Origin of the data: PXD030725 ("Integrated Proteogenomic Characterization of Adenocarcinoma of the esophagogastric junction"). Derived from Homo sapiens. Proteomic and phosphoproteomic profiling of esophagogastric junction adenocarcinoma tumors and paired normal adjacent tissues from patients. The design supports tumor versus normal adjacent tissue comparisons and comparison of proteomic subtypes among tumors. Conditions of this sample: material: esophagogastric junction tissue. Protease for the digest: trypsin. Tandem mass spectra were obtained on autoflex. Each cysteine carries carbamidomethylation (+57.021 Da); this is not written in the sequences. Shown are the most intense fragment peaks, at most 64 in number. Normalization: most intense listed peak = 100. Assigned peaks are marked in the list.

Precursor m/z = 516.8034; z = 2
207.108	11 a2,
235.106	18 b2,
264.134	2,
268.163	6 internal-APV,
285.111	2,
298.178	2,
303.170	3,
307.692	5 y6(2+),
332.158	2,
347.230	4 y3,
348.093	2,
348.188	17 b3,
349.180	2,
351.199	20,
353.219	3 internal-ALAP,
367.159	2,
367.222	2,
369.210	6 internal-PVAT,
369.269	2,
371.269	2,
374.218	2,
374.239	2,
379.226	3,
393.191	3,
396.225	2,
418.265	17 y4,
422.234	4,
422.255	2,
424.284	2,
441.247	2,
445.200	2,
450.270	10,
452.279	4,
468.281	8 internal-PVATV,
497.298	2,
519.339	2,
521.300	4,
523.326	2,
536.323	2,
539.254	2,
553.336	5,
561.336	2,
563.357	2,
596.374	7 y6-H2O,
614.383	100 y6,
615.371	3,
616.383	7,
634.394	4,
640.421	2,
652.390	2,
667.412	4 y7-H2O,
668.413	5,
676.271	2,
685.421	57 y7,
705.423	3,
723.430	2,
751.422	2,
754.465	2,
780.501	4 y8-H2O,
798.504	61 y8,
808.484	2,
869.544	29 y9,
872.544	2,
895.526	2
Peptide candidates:
- YALAPVATVK - 99%
Elemental formula: C49H81N11O13 | Monoisotopic mass: 1031.6015 Da | Matched intensity: 72% | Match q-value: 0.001 | Protein: Gastric triacylglycerol lipase (LIPF, P07098) | Position in protein: 196-205 | Protein's organism: Homo sapiens | Observed mass: 1031.592 Da | Residues the ladder does not order: P5-V6, T8-K10